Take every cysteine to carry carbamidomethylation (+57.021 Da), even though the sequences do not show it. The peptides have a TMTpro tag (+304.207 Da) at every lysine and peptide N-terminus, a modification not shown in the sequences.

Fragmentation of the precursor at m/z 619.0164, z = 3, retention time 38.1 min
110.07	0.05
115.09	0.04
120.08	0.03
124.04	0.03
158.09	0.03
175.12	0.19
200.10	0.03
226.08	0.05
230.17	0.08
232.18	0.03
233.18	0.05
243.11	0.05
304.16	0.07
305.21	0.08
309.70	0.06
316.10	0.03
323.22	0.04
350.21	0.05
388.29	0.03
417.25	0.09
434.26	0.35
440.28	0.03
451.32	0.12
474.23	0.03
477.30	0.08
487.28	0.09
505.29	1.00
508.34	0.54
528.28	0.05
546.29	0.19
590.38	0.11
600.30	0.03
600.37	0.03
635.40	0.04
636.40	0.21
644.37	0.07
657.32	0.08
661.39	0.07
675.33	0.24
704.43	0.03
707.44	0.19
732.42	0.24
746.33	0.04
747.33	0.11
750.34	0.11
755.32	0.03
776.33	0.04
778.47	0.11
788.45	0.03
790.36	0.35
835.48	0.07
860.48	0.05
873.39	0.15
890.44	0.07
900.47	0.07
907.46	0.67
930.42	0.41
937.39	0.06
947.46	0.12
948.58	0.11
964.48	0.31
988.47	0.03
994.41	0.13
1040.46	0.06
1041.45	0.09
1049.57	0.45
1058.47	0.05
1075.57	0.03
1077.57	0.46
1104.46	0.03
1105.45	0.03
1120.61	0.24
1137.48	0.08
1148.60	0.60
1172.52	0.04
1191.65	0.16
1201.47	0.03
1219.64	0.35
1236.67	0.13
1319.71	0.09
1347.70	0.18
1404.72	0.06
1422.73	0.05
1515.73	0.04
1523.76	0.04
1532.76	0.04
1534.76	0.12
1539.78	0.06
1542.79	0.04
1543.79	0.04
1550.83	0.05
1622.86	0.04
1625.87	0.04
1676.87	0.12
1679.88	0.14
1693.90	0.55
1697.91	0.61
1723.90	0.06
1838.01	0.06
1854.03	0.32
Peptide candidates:
- RAEMN[Deamidated]GLAAQGK, almost certain, 98%
PTMs: deamidation on N5 | Elemental formula: C66[13C]14H137N19[15N]4O24S | Theoretical neutral mass: 1854.0279 Da | Mass error: -0.3 ppm | Bonds covered: 8 of 11 | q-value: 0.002
Labelled peaks:
451.32  y1
508.34  y2
636.40  y3
707.44  y4
778.47  y5
948.58  y7
661.39  b3
907.46  b5
964.48  b6
1077.57  b7
1148.60  b8
1219.64  b9
1347.70  b10
1404.72  b11
644.37  b3-NH3
890.44  b5-NH3
947.46  b6-NH3
474.23  b6-NH3(2+)
1049.57  a7
1120.61  a8
1191.65  a9
1319.71  a10
305.21  tag ion

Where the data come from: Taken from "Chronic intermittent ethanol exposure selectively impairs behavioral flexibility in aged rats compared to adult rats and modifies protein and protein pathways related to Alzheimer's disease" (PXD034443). Sample from Rattus norvegicus. Sample conditions: material: hippocampus; time: aged (70 weeks old at start); tmt mix: ethanol gavage and water gavage rats; fraction: 24. Protease: trypsin. Spectra were acquired on Q Exactive HF.